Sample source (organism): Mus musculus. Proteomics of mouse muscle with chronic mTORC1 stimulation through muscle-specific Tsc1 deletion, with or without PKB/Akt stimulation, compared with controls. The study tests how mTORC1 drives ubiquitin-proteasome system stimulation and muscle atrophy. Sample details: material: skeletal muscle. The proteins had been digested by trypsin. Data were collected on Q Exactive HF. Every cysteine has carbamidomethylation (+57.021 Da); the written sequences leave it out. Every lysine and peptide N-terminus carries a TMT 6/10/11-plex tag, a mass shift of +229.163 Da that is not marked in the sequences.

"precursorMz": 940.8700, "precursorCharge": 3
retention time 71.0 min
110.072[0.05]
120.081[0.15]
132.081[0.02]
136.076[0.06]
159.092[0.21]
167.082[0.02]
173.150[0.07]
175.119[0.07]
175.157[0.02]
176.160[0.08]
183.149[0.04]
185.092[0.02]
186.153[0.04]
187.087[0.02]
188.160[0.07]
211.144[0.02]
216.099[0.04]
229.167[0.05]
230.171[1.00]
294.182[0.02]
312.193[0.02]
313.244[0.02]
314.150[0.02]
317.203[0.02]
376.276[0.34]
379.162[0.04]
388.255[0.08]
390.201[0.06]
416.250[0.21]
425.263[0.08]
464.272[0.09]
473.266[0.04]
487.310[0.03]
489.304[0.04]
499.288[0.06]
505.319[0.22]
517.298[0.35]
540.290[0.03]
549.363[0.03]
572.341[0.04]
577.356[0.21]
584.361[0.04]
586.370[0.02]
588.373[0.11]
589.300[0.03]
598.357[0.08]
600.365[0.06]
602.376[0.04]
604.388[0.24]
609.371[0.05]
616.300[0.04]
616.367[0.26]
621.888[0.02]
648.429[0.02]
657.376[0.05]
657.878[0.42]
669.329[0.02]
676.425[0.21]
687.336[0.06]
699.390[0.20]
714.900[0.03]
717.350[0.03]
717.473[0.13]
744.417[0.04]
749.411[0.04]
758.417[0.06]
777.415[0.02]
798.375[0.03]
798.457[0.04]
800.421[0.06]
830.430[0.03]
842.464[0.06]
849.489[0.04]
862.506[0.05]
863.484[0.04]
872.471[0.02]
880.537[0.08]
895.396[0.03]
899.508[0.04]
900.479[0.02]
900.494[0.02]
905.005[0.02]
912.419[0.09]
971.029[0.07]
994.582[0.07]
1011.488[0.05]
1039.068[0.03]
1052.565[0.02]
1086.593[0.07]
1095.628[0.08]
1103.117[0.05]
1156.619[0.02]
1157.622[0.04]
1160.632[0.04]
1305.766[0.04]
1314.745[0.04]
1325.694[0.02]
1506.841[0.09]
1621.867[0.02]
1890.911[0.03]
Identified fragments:
- 376.276: y1 +K
- 505.319: y2 +E
- 604.388: y3 +V
- 717.473: y4 +I
- 880.537: y5 +Y
- 994.582: y6 +N
- 1095.628: y7 +T
- 1305.766: y9 +PI
- 1506.841: y12 +GGS
- 1621.867: y13 +D
- 1103.117: y16^2 +PEK
- 416.250: b1 +W
- 517.298: b2 +T
- 616.367: b3 +V
- 842.464: b5 +PE
- 600.365: b6^2 +K
- 1314.745: b7 +D
- 657.878: b7^2
- 714.900: b9^2 +GG
- 758.417: b10^2 +S
- 863.484: b12^2 +PI
- 971.029: b14^2 +TN
- 1052.565: b15^2 +Y
- 487.310: y2-18
- 294.182: y3-17^2
- 499.288: b2-18
- 598.357: b3-18
- 749.411: b10-18^2
- 905.005: b13-18^2
- 388.255: a1
- 489.304: a2
- 588.373: a3
- 167.082: SP-18 internal
- 183.149: PI-28 internal
- 185.092: SP internal
- 211.144: PI internal
- 216.099: TN internal
- 312.193: PIT internal
- 379.162: TNY internal
- 584.361: PEK internal
- 589.300: PITNY internal
- 699.390: PEKD internal
- 136.076: immonium Y
- 159.092: immonium W
- 230.171: tag ion
Sequence: WTVPEKDGGSPITNYIVEK
Match confidence: very high, 99%
Mods: only the fixed ones | Theoretical neutral mass: 2819.5678 Da | Precursor mass error: +7.2 ppm | Explained intensity: 66% | Bonds covered: 15 of 18 | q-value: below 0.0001 | Source protein: Titin (Ttn, A2ASS6) | Location: 15893-15911 | Measured neutral mass: 2819.588 Da | Order not fixed by the main ion series: P4-E5, P11-I12